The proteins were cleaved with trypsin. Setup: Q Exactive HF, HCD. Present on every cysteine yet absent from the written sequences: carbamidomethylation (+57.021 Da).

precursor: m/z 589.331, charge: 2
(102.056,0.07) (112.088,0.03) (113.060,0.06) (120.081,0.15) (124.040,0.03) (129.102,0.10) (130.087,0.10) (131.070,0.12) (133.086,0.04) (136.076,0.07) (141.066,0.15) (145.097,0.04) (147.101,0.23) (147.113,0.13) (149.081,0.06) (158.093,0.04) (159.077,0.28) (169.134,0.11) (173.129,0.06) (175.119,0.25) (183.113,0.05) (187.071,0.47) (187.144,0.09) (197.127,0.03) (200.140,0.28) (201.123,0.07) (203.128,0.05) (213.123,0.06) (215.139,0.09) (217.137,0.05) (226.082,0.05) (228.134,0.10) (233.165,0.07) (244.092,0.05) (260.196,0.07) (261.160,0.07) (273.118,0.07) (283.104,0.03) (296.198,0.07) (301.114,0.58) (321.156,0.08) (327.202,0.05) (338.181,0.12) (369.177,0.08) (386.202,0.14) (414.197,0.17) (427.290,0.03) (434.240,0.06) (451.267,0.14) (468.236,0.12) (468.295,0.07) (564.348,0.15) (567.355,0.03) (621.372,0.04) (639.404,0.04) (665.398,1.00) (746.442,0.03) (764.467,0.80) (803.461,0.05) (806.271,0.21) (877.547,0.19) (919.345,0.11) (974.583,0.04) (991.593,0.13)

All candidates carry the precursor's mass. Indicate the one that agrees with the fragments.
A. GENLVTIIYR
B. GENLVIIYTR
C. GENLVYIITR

Option A.

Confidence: 99%
Assignments: {"175.119": "y1 +R", "338.181": "y2 +Y", "451.267": "y3 +I", "564.348": "y4 +I", "665.398": "y5 +T", "764.467": "y6 +V", "877.547": "y7 +L", "991.593": "y8 +N", "187.071": "b2 +GE", "301.114": "b3 +N", "414.197": "b4 +L", "158.093": "y1-NH3", "321.156": "y2-NH3", "434.240": "y3-NH3", "283.104": "b3-H2O", "159.077": "a2", "273.118": "a3", "386.202": "a4", "173.129": "int. VT-CO", "183.113": "int. VT-H2O", "187.144": "int. TI-CO", "197.127": "int. TI-H2O", "200.140": "int. NL-CO", "201.123": "int. VT", "215.139": "int. TI", "226.082": "int. EN-H2O", "228.134": "int. NL", "244.092": "int. EN", "327.202": "int. NLV", "427.290": "int. LVTI", "102.056": "imm(E)", "112.088": "imm(R-NH3)", "136.076": "imm(Y)"}